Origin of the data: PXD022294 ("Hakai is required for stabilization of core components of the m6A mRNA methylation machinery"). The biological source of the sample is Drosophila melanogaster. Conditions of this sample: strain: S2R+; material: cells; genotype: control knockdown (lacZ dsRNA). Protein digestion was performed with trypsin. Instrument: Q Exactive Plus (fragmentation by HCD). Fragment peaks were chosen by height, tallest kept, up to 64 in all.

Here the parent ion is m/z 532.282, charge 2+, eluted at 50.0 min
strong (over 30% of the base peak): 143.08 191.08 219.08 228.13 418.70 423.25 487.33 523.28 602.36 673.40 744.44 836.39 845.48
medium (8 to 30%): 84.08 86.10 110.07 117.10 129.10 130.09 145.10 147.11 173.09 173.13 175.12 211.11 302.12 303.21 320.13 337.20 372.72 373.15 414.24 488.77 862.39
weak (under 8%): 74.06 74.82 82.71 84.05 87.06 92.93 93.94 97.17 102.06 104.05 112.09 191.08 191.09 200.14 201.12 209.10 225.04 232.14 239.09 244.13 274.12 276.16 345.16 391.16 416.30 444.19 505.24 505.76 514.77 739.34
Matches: {"SMTAADAIKR": "99%"}
Modified residues: none; Calculated mass: 1062.5492 Da; Cleavages seen: 9 of 9; From protein: E1 ubiquitin-activating enzyme (Uba1, Q8T0L3); Species: Drosophila melanogaster
Annotation: 74.06 (immonium T), 84.08 (immonium K-17), 86.10 (immonium L/I), 104.05 (immonium M), 112.09 (immonium R-17), 143.08 (internal-AA), 145.10 (internal-TA-28), 173.09 (internal-TA), 175.12 (y1), 191.08 (a2), 219.08 (b2), 244.13 (internal-TAA), 302.12 (b3-18), 303.21 (y2), 320.13 (b3), 337.20 (y6^2+), 372.72 (y7^2+), 373.15 (b4-18), 391.16 (b4), 414.24 (y8-18^2+), 416.30 (y3), 423.25 (y8^2+), 444.19 (b5-18), 487.33 (y4), 488.77 (y9^2+), 523.28 (prec-18^2+), 602.36 (y5), 673.40 (y6), 744.44 (y7), 845.48 (y8)